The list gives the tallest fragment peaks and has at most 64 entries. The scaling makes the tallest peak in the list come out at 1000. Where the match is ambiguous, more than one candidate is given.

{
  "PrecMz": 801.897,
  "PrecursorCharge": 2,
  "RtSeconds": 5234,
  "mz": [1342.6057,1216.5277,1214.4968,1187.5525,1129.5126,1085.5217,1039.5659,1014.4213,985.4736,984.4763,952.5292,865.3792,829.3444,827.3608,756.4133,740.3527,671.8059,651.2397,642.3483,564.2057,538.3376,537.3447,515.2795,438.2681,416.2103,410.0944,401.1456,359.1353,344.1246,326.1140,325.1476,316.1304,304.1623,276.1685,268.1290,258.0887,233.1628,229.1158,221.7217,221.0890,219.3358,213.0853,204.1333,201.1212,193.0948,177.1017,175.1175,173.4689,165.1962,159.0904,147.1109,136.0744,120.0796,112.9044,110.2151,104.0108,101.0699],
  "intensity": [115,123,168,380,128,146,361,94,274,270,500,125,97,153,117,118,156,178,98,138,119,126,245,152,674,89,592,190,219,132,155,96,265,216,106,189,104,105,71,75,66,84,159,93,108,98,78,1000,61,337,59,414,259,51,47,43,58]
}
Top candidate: C(+39.99)TVGYSPVLQVPDGK
How sure: 70%
Annotation: 147.1109 y_1 +K | 204.1333 y_2 +G | 416.2103 y_4 +PD | 515.2795 y_5 +V | 756.4133 y_7 +LQ | 952.5292 y_9 +PV | 1039.5659 y_10 +S | 344.1246 b_3 +C(+39.99)TV | 401.1456 b_4 +G | 564.2057 b_5 +Y | 651.2397 b_6 +S | 1187.5525 b_11 | 326.1140 b_3-H2O | 829.3444 b_8-H2O | 316.1304 a_3 | 438.2681 int PVLQ | 101.0699 imm Q | 136.0744 imm Y

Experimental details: Sample species: Labeo rohita. Conditions of this sample: material: intestine tissue; treatment: vehicle (PBS injection); time: 48 hours post infection. The proteins underwent trypsin digestion. MS/MS on Orbitrap Fusion, fragmentation by HCD.